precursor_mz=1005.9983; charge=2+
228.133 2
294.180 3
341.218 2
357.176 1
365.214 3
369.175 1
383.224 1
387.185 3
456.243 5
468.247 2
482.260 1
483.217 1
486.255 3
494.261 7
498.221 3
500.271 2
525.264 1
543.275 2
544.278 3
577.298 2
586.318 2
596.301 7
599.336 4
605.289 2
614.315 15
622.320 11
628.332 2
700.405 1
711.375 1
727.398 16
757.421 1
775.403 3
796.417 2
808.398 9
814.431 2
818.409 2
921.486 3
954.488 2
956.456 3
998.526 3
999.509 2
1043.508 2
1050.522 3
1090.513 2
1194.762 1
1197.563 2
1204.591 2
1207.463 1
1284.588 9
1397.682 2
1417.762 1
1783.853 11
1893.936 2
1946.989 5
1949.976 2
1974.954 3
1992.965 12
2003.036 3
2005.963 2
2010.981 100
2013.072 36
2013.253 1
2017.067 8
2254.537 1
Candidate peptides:
1. VQLDSAISM[Oxidation]ELWQEAFK (confident, 99%)
Modifications: oxidation on M9 | Molecular formula: C90H139N21O29S | Error: +2.6 ppm | Matched intensity: 66% | Cleavages seen: 15 of 16 | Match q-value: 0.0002 | Source protein: Eukaryotic translation initiation factor 3 subunit A (Eif3a, P23116) | Termini: one end was not made by the enzyme | Residues whose order the peaks leave open: F16-K17
Fragment assignments:
  228.133 b2
  294.180 y2
  341.218 b3
  357.176 int. QLD
  365.214 y3
  387.185 int. LDSA
  456.243 b4
  494.261 y4
  525.264 b5-18
  543.275 b5
  586.318 a6
  596.301 b6-18
  605.289 y5-17
  614.315 b6
  622.320 y5
  727.398 b7
  796.417 b8-18
  808.398 y6
  814.431 b8
  921.486 y7
  956.456 y16^2
  1050.522 y8
  1090.513 b10
  1197.563 y9
  1284.588 y10
  1397.682 y11
  1783.853 y15
  1893.936 y16-18
  2010.981 precursor

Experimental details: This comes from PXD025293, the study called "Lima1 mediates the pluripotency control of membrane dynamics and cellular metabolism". The sample under study is from Mus musculus. Sample conditions: treatment: proximity-dependent biotinylation of Lima1 interactors; extract: anti-biotin antibody enrichment of biotinylated peptides. Protein digestion was performed with trypsin. Acquired on timsTOF Pro. Fragments with a clear isotope pattern were recalculated as singly charged ions.